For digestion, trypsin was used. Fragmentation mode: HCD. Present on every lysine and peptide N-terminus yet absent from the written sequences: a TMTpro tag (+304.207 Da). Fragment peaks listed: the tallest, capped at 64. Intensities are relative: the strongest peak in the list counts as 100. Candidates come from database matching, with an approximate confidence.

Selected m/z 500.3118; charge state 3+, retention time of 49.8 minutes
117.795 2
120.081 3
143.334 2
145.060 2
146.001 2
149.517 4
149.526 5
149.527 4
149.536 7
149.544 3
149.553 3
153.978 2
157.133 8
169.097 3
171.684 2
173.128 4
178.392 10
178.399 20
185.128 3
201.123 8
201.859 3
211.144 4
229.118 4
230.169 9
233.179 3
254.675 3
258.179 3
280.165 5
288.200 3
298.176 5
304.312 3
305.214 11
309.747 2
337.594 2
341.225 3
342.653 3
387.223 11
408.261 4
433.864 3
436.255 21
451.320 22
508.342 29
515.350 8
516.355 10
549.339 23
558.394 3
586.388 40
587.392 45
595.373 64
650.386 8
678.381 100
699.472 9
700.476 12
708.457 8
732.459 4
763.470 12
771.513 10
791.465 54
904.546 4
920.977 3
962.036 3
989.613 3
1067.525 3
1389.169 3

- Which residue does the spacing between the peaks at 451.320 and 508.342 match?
  The difference is 57.022, which corresponds to glycine (G), residue mass 57.021.

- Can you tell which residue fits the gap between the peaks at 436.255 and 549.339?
  Difference 113.084, in line with leucine or isoleucine (L/I) (residue mass 113.084).

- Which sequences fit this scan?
  #1 MIELISGK: confident, 99%

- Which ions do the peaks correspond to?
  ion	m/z
y1	451.320
y2	508.342
y2^2+	254.675
y3	595.373
y4	708.457
b1	436.255
b2	549.339
b3	678.381
b4	791.465
b5	904.546
a1	408.261
a3	650.386
a4	763.470
internal-SG	145.060
internal-IS-28	173.128
internal-IS	201.123
intact tag	305.214

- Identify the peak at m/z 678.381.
  m/z 678.381, ion b3, the first 3 residues (MIE), charge 1+.

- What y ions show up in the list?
  y1, y2, y3 and y4.